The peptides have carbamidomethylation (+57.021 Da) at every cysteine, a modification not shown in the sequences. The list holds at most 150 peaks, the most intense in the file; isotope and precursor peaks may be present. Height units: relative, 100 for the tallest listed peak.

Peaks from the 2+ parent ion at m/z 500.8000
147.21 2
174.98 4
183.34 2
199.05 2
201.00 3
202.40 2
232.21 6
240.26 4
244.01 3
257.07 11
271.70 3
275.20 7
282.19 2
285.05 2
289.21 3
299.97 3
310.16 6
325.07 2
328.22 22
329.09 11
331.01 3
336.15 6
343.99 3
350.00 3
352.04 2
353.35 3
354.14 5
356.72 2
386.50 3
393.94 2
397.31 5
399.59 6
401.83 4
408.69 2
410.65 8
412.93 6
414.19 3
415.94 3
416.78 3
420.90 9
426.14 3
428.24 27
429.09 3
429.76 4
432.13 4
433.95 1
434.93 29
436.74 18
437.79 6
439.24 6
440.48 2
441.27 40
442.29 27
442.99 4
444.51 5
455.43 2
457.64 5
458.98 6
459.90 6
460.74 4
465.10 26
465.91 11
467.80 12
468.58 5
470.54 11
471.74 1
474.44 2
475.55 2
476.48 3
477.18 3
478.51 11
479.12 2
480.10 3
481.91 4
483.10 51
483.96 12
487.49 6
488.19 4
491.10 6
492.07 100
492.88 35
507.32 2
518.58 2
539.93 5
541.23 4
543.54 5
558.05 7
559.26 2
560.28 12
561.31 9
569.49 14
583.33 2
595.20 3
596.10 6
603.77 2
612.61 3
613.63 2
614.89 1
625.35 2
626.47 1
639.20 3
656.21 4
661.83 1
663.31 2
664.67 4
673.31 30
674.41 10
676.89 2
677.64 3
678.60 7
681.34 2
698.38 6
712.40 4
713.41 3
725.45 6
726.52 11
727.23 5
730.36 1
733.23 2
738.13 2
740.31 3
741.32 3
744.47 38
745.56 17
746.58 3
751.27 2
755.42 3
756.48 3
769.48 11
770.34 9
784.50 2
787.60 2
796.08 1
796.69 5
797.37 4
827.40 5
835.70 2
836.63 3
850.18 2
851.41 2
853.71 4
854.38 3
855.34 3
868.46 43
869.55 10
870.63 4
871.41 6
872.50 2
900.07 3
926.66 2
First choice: AGKALKEAVN
Confidence in the match: 99%
Next best: none close
Calculated mass: 999.5713 Da | Bonds covered: 8 of 9
Peak assignments: 232.21 [y2]; 257.07 [b3]; 310.16 [b4-H2O]; 328.22 [b4]; 414.19 [y4-H2O]; 432.13 [y4]; 434.93 [b9++]; 436.74 [y8++]; 441.27 [b5]; 492.07 [prec-H2O++]; 560.28 [y5]; 569.49 [b6]; 673.31 [y6]; 674.41 [y6 M+1]; 698.38 [b7]; 744.47 [y7]; 745.56 [y7 M+1]; 769.48 [b8]; 868.46 [b9]; 869.55 [b9 M+1]

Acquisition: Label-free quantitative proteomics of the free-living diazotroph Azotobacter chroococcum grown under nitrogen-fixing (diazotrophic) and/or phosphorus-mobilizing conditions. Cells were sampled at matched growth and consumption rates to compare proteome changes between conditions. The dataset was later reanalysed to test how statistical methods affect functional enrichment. Sample details: organism: Azotobacter chroococcum; strain: NCIMB 8003; material: cells. Digested with trypsin. Setup: Orbitrap Fusion, CID. Low-resolution MS/MS; allow 0.5 m/z on fragment masses.